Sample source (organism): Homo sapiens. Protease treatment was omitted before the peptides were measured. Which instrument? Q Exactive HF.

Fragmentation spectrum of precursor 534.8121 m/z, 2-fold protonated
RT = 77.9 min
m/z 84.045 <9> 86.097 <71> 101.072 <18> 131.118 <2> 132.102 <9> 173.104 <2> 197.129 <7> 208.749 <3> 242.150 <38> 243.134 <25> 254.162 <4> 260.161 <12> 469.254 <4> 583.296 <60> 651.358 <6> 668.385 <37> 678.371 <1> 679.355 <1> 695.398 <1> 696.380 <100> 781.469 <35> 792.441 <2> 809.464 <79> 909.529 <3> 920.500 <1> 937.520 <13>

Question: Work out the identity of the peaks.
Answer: y1 +L = 132.102, y2 +Q = 260.161, b2 +RP = 254.162, b4 +SQ = 469.254, b5 +N = 583.296, b6 +L = 696.380, b7 +L = 809.464, b8 +Q = 937.520, y2-18 = 242.150, y2-17 = 243.134, b6-18 = 678.371, b6-17 = 679.355, b7-17 = 792.441, b8-17 = 920.500, a6 = 668.385, a7 = 781.469, a8 = 909.529, Imm-Q-17 = 84.045, Imm-L/I = 86.097, Imm-Q = 101.072

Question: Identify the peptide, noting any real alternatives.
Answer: RPSQNLLQL
Estimated probability: 99%
Other contenders: -

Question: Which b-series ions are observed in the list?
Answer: b2, b4, b5, b6, b7 and b8.

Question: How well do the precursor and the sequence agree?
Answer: From the calculated m/z, 534.8116, an error of +0.8 ppm follows.

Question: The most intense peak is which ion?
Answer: What appears at m/z 696.380 is b6, namely the first 6 residues (RPSQNL), charge 1+.